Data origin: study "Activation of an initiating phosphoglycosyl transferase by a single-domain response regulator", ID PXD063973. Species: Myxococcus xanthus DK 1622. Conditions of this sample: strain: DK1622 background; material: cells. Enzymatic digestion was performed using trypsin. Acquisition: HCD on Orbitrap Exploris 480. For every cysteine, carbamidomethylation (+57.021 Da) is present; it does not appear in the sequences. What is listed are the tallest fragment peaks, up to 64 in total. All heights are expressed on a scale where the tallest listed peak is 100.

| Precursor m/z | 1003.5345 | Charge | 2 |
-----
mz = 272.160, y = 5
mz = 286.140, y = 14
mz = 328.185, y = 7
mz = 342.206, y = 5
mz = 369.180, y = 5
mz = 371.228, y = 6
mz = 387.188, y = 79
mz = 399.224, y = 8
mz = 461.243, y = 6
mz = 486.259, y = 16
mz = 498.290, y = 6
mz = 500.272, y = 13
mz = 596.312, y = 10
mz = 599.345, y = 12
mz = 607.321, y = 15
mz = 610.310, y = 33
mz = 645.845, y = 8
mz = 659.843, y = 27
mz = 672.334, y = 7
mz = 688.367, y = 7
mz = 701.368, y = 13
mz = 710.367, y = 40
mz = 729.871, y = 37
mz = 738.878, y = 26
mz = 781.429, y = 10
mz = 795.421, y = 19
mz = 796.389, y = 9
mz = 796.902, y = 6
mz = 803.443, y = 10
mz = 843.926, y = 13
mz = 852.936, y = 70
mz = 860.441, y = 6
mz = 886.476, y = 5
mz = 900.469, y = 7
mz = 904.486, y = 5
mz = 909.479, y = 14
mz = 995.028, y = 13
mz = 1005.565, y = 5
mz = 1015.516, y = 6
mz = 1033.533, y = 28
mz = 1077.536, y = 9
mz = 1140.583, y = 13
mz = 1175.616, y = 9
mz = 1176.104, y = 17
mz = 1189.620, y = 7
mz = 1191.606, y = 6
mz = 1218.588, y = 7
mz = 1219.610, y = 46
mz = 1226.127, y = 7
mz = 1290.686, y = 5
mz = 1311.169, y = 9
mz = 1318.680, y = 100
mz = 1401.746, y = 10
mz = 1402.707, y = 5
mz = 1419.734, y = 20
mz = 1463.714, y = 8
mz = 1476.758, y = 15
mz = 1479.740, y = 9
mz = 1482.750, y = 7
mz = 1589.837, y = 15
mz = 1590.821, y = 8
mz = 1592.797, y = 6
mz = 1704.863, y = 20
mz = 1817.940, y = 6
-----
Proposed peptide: LQVEHPVTEWVTGLDLVA
Reliability: near certain, 99%
Calculated monoisotopic mass: 2005.0520 Da | Error: +1.2 ppm | Matched intensity: 74% | Species: Myxococcus xanthus | Neutral mass: 2005.054 Da | Peptide ends: one end was not made by the enzyme
What each peak is: 1318.680 b11 | 387.188 internal TGLD | 852.936 b15^2 | 1219.610 b10 | 710.367 b12^2 | 729.871 b13-H2O^2 | 610.310 b10^2 | 1033.533 b9 | 659.843 b11^2 | 738.878 b13^2 | 1704.863 b15 | 1419.734 b12 | 795.421 b14^2 | 607.321 b5 | 1589.837 b14 | 1476.758 b13 | 909.479 b16^2 | 286.140 internal GLD | 843.926 b15-H2O^2 | 995.028 prec-NH3^2 | 701.368 b12-H2O^2 | 803.443 b7 | 399.224 y4-H2O | 900.469 b16-H2O^2 | 328.185 internal DLV | 1817.940 b16 | 1015.516 b9-H2O | 371.228 internal VTGL | 1402.707 b12-NH3 | 272.160 internal TGL | 904.486 b8 | 886.476 b8-H2O | 342.206 internal LDL | 1290.686 a11